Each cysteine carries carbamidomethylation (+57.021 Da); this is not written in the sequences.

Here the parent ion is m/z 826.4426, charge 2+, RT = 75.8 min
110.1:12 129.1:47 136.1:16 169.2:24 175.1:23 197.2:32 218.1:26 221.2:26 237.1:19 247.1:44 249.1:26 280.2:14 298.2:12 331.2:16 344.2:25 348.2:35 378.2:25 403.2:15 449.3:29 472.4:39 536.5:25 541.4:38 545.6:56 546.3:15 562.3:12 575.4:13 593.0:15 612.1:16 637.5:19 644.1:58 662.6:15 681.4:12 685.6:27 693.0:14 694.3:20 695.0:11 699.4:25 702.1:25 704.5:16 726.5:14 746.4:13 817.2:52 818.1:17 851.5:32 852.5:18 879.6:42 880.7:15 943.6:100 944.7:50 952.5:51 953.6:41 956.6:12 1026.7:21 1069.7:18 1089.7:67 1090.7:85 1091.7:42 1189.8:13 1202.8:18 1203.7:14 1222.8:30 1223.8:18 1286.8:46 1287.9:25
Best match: YTTPVFPM[Oxidation]SAPLIKA (confidence 0.99)
Theoretical neutral mass: 1650.8691 Da; Cleavages seen: 8 of 14; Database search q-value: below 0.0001; Source protein: Rhoptry neck protein 2 (RON2, B6KV60); Protein positions: 1465-1479; Observed mass: 1650.871 Da
Marked peaks:
m/z 218.1: y2
m/z 331.2: y3
m/z 541.4: y5
m/z 699.4: y7
m/z 943.6: y9
m/z 472.4: y9^2
m/z 1090.7: y10
m/z 1189.8: y11
m/z 1286.8: y12
m/z 644.1: y12^2
m/z 562.3: b5
m/z 685.6: y13-H2O^2
m/z 247.1: b2-H2O
m/z 348.2: b3-H2O
m/z 237.1: a2
m/z 681.4: a6
m/z 817.2: precursor-H2O^2
m/z 944.7: y9 M+1
m/z 1091.7: y10 M+1
m/z 1287.9: y12 M+1

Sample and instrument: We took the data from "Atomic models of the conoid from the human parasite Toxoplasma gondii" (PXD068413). The sample was taken from Toxoplasma gondii. Digestion was done with trypsin. These spectra were measured on Orbitrap Eclipse. Fragment masses are of low resolution, good to about 0.5 m/z.